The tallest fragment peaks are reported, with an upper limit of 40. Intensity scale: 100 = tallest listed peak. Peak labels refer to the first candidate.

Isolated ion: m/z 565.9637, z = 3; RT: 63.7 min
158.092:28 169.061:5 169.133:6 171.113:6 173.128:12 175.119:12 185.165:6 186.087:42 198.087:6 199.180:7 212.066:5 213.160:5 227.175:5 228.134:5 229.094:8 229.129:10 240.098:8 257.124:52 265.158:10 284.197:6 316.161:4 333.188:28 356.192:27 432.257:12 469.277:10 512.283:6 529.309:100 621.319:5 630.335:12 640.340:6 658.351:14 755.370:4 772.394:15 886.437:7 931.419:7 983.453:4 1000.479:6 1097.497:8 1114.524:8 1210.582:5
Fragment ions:
m/z 158.092: a2
m/z 169.061: b2-NH3
m/z 171.113: internal AV
m/z 175.119: y1
m/z 185.165: internal VI-CO
m/z 186.087: b2
m/z 199.180: internal IL-CO
m/z 213.160: internal VI
m/z 227.175: internal IL
m/z 228.134: internal LN
m/z 229.094: internal NN
m/z 229.129: a3
m/z 240.098: b3-NH3
m/z 257.124: b3
m/z 265.158: y5++
m/z 284.197: internal AVI
m/z 316.161: y3-NH3
m/z 333.188: y3
m/z 356.192: b4
m/z 432.257: y4
m/z 469.277: b5
m/z 512.283: y5-NH3
m/z 529.309: y5
m/z 640.340: y6-H2O
m/z 658.351: y6
m/z 755.370: y7-NH3
m/z 772.394: y7
m/z 886.437: y8
m/z 983.453: y9-NH3
m/z 1000.479: y9
m/z 1097.497: y10-NH3
m/z 1114.524: y10
m/z 1210.582: y11-NH3
Interpretation: NAAVILNNNNEPVGTR
Confidence in the match: 0.99
Mods: none
Precursor error: -0.4 ppm
Matched intensity: 90%
Backbone bonds with an ion: 13 of 15
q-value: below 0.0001
Organism: Ruegeria pomeroyi
Observed mass: 1694.869 Da
Residues whose order the peaks leave open: N1-A2, G14-T15

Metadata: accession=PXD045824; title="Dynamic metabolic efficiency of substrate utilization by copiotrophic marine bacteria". The study covers Alteromonas macleodii and Ruegeria pomeroyi DSS-3. Sample details: strain: DSS-3; material: cells; medium: acetate. Proteolytic enzyme: trypsin. The spectra were recorded on Orbitrap Fusion.